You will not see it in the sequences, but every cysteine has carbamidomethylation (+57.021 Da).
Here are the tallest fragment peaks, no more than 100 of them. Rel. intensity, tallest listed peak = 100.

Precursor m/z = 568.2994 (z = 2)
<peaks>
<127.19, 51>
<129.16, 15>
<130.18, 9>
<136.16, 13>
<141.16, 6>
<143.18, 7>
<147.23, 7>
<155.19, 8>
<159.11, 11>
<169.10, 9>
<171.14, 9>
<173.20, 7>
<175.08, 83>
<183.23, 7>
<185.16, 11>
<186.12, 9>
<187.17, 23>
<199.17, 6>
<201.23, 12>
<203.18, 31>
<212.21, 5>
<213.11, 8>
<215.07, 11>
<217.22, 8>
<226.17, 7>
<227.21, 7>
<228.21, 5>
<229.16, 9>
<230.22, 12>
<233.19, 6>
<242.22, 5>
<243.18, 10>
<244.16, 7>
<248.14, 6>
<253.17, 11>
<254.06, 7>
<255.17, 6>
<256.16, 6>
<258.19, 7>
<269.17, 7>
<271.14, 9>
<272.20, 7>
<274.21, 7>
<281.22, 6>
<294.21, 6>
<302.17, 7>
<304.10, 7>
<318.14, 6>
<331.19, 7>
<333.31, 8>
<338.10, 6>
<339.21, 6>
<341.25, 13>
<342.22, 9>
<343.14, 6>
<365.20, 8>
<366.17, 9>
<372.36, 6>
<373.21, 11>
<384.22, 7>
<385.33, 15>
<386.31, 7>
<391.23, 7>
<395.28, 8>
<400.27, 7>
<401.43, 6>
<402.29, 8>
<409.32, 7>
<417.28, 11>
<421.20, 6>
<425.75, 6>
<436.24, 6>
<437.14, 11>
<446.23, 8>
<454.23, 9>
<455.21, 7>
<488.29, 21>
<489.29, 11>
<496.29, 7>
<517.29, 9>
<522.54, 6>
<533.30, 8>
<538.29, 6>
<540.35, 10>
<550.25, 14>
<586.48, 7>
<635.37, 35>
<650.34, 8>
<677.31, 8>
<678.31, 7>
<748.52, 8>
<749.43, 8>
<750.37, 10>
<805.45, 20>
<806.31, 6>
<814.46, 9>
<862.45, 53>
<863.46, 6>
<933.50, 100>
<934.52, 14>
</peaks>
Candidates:
  AMAGGLFAIER [99%]
Modified residues: none
Formula: C50H82N14O14S
Error: -1.2 ppm
Explained intensity: 38%
Backbone bonds with an ion: 8 of 10
From protein: N-acetylgalactosaminyltransferase 7 (GALNT7, Q86SF2)
Location: 386-396
Explained peaks: 175.08: y(1) or a(2); 185.16: b(2)-H2O; 203.18: b(2); 256.16: b(3)-H2O; 274.21: b(3); 304.10: y(2); 331.19: b(4); 400.27: y(3)-NH3; 417.28: y(3); 488.29: y(4); 635.37: y(5); 748.52: y(6); 805.45: y(7); 806.31: y(7) iso1; 814.46: b(9)-H2O; 862.45: y(8); 863.46: y(8) iso1; 933.50: y(9); 934.52: y(9) iso1

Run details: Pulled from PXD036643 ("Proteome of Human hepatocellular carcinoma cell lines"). The material is from Homo sapiens. Experimental condition: run type: fraction series; strain: HCCLM3; material: cultured cells; health: hepatocellular carcinoma; medium: DMEM with 10% fetal bovine serum; extract: whole-cell lysate tryptic peptides, high-pH reversed-phase fractionated; fraction: 5. The proteins underwent trypsin digestion. Recorded with HCD fragmentation (instrument: Q Exactive HF). MS2 resolution: low (0.5 m/z tolerance).